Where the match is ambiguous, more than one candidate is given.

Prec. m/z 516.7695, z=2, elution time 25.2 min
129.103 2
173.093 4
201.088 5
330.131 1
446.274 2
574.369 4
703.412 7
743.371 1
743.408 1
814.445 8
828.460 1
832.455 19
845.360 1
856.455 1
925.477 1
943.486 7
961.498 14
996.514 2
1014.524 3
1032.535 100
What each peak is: a2+ = 173.093; b2+ = 201.088; b3+ = 330.131; y4+ = 446.274; y5+ = 574.369; y6+ = 703.412; b6+ = 743.371; y7-H2O+ = 814.445; a7+ = 828.460; y7+ = 832.455; b7+ = 856.455; b8-H2O+ = 925.477; b8+ = 943.486; y8+ = 961.498; prec+ = 1032.535
Top candidate: AEEEKRLSA, 99%
Modifications: none
Formula: C42H73N13O17
Calculated monoisotopic mass: 1031.5247 Da
Precursor mass error: -0.3 ppm
From protein: Protein scribble homolog (SCRIB, Q14160)
Location: 508-516
Neutral mass: 1031.524 Da
Order not fixed by the main ion series: none

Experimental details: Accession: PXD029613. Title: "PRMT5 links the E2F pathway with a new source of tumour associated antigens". The biological material was derived from Homo sapiens. Conditions of this sample: strain: HCT116; material: colon cancer cells. Which protease was used? None; the peptides were measured undigested. Which instrument? Orbitrap Fusion Lumos.